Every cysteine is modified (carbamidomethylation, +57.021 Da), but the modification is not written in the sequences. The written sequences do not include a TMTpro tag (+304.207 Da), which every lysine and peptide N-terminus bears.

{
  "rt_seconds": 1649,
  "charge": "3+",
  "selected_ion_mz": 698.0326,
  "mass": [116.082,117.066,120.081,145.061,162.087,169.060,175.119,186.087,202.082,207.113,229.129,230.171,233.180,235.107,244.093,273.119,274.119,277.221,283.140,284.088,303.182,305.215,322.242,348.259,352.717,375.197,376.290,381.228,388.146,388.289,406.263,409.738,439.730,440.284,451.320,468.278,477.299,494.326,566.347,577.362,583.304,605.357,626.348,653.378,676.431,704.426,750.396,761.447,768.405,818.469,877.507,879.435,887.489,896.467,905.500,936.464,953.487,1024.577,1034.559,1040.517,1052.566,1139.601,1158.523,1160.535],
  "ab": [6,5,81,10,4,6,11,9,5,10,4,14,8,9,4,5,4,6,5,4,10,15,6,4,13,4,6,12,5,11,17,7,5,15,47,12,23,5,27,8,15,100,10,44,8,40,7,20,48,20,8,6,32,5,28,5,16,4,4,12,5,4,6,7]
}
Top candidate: TAQVGGSFSGQDSDK
Certainty: almost certain, 99%
Competing matches: none
Chemical formula: C76[13C]14H144N20[15N]4O32 | Precursor error: +1.4 ppm | Explained intensity: 76% | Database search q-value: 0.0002 | Protein: Inositol 1,4,5-trisphosphate-gated calcium channel ITPR2 (ITPR2, Q14571) | Protein positions: 1723-1737 | Stretches of unproven order: none
Peak annotations: internal-GS-CO 117.066, F immonium 120.081, internal-GS 145.061, internal-GQ 186.087, internal-GGS 202.082, internal-SF-CO 207.113, internal-SF 235.107, internal-QD 244.093, internal-SGQ 273.119, cleaved tag 305.215, internal-SGQD 388.146, b1 406.263, y5-H2O++ 439.730, y1 451.320, b2 477.299, y2 566.347, a3 577.362, b3 605.357, y3 653.378, a4 676.431, b4 704.426, y4-H2O 750.396, b5 761.447, y4 768.405, b6 818.469, a7 877.507, y5-NH3 879.435, b7-H2O 887.489, y5 896.467, b7 905.500, y6-NH3 936.464, y6 953.487, a8 1024.577, b8-H2O 1034.559, y7 1040.517, b8 1052.566, b9 1139.601

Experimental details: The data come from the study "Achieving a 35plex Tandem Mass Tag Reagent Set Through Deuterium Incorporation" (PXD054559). Source species: Homo sapiens. The sample: material: cells. The protein sample was treated with trypsin for digestion. Note that fragmentation was by HCD.